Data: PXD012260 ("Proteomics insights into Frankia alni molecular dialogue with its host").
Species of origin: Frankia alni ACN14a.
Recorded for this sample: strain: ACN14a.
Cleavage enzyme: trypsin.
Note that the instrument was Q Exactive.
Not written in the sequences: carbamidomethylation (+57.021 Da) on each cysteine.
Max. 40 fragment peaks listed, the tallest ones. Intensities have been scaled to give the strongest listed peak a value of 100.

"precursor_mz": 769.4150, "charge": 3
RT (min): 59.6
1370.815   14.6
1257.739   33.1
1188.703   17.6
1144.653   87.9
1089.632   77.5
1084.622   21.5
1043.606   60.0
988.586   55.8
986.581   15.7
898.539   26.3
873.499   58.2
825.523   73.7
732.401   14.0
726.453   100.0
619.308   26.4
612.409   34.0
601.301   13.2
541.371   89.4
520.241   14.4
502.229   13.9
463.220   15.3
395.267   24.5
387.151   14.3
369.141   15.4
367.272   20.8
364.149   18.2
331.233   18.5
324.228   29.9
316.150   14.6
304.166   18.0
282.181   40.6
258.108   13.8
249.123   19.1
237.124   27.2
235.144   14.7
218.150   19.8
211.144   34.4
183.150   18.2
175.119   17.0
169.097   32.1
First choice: GVFTDVIEEQVTYVNAPLLAK
How sure: 99%
Other contenders: none close
Elemental formula: C106H168N24O33; Monoisotopic mass: 2305.2206 Da; Precursor mass error: +1.1 ppm; Share of listed intensity explained: 69%; Cleavages seen: 13 of 20; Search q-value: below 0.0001; Measured neutral mass: 2305.223 Da
Fragment matches:
169.097,int. AP
183.150,int. PL-CO
211.144,int. PL
218.150,y2
249.123,int. FT
258.108,int. EQ
282.181,int. APL
304.166,b3
316.150,int. TDV
324.228,int. PLL
331.233,y3
364.149,int. FTD
369.141,int. EEQ-H2O
387.151,int. EEQ
395.267,int. APLL
463.220,int. VFTD
502.229,b5-H2O
520.241,b5
541.371,y5
601.301,b6-H2O
612.409,y6
619.308,b6
726.453,y7
732.401,b7
825.523,y8
988.586,y9
1089.632,y10
1188.703,y11